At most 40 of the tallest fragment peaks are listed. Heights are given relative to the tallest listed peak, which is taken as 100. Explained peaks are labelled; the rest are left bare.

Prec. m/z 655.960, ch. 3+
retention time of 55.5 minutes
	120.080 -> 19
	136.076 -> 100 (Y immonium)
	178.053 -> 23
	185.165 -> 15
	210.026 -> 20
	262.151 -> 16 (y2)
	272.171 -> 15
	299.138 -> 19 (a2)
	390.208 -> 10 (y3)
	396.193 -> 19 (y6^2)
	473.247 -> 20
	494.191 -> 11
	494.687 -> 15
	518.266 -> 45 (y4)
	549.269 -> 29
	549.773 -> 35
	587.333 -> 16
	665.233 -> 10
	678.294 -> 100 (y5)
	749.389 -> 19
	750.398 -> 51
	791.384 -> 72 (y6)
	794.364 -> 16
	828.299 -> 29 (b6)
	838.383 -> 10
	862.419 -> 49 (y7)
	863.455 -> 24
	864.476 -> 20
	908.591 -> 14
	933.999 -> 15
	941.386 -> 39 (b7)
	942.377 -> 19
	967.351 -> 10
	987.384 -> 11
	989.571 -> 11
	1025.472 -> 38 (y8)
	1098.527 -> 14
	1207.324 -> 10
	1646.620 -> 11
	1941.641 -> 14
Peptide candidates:
#1 YYEDQELYALC[Carbamidomethyl]QQSR | 99%
Molecular formula: C85H124N22O30S | Calculated monoisotopic mass: 1964.8574 Da | Explained intensity: 52% | Cleavages seen: 8 of 14 | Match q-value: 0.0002 | Protein: Pre-mRNA-splicing factor cwf11 (cwf11, O94508) | Species: Schizosaccharomyces pombe | Measured neutral mass: 1964.858 Da | Order not fixed by the main ion series: Y1-E6, S14-R15

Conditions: The sample was taken from Schizosaccharomyces pombe. Experimental condition: strain: h- cwf28-TAP::KanMX4; genotype: Cwf28 C-terminally TAP-tagged; material: tandem affinity purification eluate from cells; treatment: bait: Cwf28-TAP; medium: YE + 5S, 32 °C; extract: tandem affinity purification, tryptic digest. Proteolysis was carried out with trypsin. The fragmentation method was HCD, and the measurements were made on LTQ Orbitrap Elite.